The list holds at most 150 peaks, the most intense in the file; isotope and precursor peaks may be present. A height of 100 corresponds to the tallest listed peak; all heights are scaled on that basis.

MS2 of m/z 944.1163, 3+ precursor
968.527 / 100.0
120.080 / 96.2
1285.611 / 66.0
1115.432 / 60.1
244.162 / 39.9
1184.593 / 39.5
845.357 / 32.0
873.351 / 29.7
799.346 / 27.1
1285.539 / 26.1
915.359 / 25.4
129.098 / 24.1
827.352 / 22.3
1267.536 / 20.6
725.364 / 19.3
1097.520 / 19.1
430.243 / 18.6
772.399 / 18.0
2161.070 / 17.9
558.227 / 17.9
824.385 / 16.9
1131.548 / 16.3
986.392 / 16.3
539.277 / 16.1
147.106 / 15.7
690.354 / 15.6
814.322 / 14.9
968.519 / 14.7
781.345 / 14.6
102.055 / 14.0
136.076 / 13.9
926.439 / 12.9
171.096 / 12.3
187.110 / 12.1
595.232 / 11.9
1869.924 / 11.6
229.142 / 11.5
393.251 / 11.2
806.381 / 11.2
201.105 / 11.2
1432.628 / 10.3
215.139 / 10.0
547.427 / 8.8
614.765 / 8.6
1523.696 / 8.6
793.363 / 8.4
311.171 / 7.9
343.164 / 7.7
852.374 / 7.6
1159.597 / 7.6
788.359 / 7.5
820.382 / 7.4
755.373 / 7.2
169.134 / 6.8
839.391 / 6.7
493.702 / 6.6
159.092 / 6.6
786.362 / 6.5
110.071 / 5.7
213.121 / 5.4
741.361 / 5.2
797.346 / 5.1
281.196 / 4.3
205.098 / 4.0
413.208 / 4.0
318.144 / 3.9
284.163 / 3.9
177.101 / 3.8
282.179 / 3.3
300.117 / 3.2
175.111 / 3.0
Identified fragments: Imm-E 102.055 | Imm-F 120.080 | Imm-W 159.092 | y2 244.162 | int(PVN) 311.171 | y3 430.243 | int(PVNVE) 539.277 | int(PVNVEW) 725.364 | y6-NH3 755.373 | y6 772.399 | b8 915.359 | y8 968.519 | b9 986.392 | b10 1115.432 | y10 1184.593 | b12-H2O 1267.536 | b12 1285.539
Shortlist:
* TPEDDELDAELGFLTSEPVNVEWPK (0.90)
Mods: none; Molecular formula: C126H188N28O46; Theoretical neutral mass: 2829.3233 Da; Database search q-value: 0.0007; Order not shown by the fragments: T1-D8, L11-G12, F13-T15, S16-E17, P18-V19, N20-E22, P24-K25

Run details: Proteolysis: trypsin.